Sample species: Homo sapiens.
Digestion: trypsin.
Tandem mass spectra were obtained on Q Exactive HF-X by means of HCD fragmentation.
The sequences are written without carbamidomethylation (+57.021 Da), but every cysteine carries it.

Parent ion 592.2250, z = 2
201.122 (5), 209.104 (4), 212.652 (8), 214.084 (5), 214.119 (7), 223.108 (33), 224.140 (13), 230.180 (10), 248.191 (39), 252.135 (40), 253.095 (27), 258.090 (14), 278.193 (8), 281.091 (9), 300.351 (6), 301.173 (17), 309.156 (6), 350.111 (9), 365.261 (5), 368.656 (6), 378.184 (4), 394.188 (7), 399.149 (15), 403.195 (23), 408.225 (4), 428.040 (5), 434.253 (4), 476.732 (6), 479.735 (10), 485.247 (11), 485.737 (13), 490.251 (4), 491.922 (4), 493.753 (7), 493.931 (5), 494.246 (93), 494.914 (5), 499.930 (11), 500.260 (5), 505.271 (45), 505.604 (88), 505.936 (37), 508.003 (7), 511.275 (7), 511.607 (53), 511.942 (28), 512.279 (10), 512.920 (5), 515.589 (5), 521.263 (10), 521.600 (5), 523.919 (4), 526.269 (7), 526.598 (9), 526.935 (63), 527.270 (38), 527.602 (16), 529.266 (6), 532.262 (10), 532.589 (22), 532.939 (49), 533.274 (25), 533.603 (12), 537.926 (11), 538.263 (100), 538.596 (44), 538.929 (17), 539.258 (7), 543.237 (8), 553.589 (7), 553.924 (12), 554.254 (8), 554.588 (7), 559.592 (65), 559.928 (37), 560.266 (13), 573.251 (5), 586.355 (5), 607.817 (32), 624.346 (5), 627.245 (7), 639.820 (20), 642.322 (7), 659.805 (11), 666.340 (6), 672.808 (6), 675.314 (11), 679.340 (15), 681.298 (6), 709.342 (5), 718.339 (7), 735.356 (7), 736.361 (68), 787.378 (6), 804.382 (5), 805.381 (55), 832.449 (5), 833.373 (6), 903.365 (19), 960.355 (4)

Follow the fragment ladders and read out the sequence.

Precursor m/z = 592.2250, charge = 2+, neutral mass = 1182.435 Da.

y series, reading in from the C-terminus, initial value water plus a proton (19.018):
y? 248.191: +229.173 = an unread stretch
y? 408.225: +160.034 = C(+57.02)
y? 505.271: +97.046 = P
y? 679.340: +174.069 = perhaps S + S
y? 736.361: +57.021 = G
y? 903.365: +167.004 = S(+79.97)
Intact peptide (MH+) less the final y ion: 280.08 = an unread stretch

Partial sequence: [280.08]S[Phospho]G[174.069]PC[229.173].

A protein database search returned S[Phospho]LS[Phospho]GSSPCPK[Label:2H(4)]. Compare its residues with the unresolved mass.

280.08 Da is S[Phospho]L, whose residues add up to 280.082.
174.069 Da is SS, whose residues add up to 174.064.
229.173 Da is PK[Label:2H(4)], whose residues add up to 229.173.
Whole peptide: calculated 1182.433 Da, measured 1182.435.

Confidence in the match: 99%
Peak assignments: y7 736.361 | y8-H3PO4 805.381 | y4 505.271 | y2 248.191 | a2 253.095 | y8-H3PO4++ 403.195 | y8 903.365 | y6 679.340 | y2-H2O 230.180 | b2 281.091 | b3-H3PO4 350.111 | prec-H3PO4++ 543.237 | y3 408.225